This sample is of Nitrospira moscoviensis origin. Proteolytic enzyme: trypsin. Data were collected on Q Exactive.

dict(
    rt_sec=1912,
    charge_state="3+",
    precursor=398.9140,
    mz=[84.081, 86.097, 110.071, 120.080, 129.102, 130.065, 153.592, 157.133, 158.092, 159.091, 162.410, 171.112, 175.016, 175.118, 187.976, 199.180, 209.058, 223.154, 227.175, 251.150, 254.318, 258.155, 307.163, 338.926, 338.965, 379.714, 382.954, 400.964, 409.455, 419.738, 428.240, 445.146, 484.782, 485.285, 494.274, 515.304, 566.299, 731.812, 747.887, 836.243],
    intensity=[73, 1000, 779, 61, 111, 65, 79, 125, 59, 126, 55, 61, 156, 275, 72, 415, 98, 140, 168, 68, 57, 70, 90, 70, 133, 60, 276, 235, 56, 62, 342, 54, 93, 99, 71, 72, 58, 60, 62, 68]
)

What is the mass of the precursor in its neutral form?
1193.720 Da, calculated as (m/z − 1.00728) × 3.

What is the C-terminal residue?
That is arginine (R).

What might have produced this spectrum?
IILPTAAPSRR - very high

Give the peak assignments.
86.097 immonium L/I, 158.092 y1-NH3, 175.118 y1, 199.180 a2, 227.175 b2, 258.155 y4 2+, 379.714 y7 2+, 428.240 y8 2+, 484.782 y9 2+, 485.285 y9 2+ M+1, 515.304 y4

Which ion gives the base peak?
Ion immonium L/I is the peak at m/z 86.097: the immonium ion of leucine or isoleucine.

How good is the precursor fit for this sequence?
Calculated m/z: 398.9154; error: -3.6 ppm.